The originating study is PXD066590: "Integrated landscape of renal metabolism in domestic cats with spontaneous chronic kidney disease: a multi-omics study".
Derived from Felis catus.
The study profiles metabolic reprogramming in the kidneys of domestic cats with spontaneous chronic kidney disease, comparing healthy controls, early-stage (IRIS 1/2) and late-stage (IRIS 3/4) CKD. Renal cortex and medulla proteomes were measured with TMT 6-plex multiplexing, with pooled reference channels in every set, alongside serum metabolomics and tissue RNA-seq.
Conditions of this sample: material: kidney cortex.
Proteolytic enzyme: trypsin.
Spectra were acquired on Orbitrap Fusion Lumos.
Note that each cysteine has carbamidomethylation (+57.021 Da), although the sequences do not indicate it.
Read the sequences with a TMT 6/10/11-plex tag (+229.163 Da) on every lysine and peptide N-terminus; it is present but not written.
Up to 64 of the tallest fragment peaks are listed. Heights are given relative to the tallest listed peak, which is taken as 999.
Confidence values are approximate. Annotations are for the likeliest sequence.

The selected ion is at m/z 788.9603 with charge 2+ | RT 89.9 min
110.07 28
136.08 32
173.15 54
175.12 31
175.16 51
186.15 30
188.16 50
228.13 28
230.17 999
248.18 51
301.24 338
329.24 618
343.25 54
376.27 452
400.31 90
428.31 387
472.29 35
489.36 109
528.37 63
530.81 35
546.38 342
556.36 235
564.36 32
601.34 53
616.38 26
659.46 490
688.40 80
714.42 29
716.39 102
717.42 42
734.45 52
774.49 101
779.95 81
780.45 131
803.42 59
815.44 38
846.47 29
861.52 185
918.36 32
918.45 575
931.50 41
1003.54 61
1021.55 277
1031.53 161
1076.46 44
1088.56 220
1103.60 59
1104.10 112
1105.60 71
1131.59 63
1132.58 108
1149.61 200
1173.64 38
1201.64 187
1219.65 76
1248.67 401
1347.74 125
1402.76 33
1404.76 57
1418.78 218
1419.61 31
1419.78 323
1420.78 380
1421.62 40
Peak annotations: {"y1 +K": 376.27, "y2 +L": 489.36, "y3 +G": 546.38, "y4 +L": 659.46, "y5 +D": 774.49, "y6 +S": 861.52, "y7 +C": 1021.55, "y8 +Q": 1149.61, "y9 +V": 1248.67, "b1 +V": 329.24, "b2 +V": 428.31, "b3 +Q": 556.36, "b4 +C": 716.39, "b5 +S": 803.42, "b6 +D": 918.45, "b7 +L": 1031.53, "b8 +G": 1088.56, "b9 +L": 1201.64, "y7-H2O": 1003.54, "y8-H2O": 1131.59, "y8-NH3": 1132.58, "a1": 301.24, "a2": 400.31, "a3": 528.37, "a4": 688.40, "a9": 1173.64, "parent-H2O²⁺": 779.95, "parent-NH3²⁺": 780.45, "internal VQ": 228.13, "whole tag": 230.17}
Sequence: VVQCSDLGLK (prob. 99%)
Elemental formula: C63[13C]8H123N15[15N]2O20S
Precursor error: +0.0 ppm
Cleavages seen: 9 of 9
Protein match: Calcium-transporting ATPase (ATP2B3, A0ABI7VRQ7)
Location: 77-86
Measured neutral mass: 1575.906 Da